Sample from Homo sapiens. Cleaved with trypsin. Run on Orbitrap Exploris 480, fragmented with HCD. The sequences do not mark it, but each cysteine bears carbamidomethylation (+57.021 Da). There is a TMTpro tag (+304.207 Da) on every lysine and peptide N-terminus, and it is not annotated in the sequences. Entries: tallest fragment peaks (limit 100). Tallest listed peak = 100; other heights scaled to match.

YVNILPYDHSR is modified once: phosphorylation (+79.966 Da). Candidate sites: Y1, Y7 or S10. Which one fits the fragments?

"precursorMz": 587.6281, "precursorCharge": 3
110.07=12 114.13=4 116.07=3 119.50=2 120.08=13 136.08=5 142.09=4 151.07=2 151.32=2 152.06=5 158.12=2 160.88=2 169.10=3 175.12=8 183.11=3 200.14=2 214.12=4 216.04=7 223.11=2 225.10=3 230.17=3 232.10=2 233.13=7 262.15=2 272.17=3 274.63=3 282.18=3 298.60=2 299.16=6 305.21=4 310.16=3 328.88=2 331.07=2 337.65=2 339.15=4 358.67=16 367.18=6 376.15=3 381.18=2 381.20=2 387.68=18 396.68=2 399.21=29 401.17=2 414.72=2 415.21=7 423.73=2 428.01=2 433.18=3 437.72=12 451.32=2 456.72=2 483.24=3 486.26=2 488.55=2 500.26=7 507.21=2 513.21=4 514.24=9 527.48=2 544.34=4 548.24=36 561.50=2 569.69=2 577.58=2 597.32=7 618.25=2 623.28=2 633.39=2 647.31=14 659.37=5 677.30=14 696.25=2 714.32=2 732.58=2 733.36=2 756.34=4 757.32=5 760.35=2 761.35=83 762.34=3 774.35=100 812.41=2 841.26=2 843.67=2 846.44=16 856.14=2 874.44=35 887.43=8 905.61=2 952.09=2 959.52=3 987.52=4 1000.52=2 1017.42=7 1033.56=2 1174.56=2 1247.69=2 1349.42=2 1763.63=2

The position is Y1, as in Y[Phospho]VNILPYDHSR. What is seen for b1 at 548.24, b3 at 761.35 and y6 at 774.35 fits Y1 and does not fit Y7. The assignment to Y1 agrees with b1 at 548.24, b3 at 761.35 and y6 at 774.35, while the assignment to S10 does not.

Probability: 0.99
Labelled peaks:
mz,ion
175.12,y1
262.15,y2
399.21,y3
514.24,y4
677.30,y5
339.15,y5(2+)
774.35,y6
387.68,y6(2+)
887.43,y7
1000.52,y8
548.24,b1
647.31,b2
761.35,b3
874.44,b4
987.52,b5
381.20,y3-H2O
756.34,y6-H2O
757.32,y6-NH3
733.36,a3
846.44,a4
959.52,a5
214.12,int VN
225.10,int HS
376.15,int PYD
513.21,int PYDH
110.07,imm. H
136.08,imm. Y
216.04,imm. Y(ph)
305.21,intact tag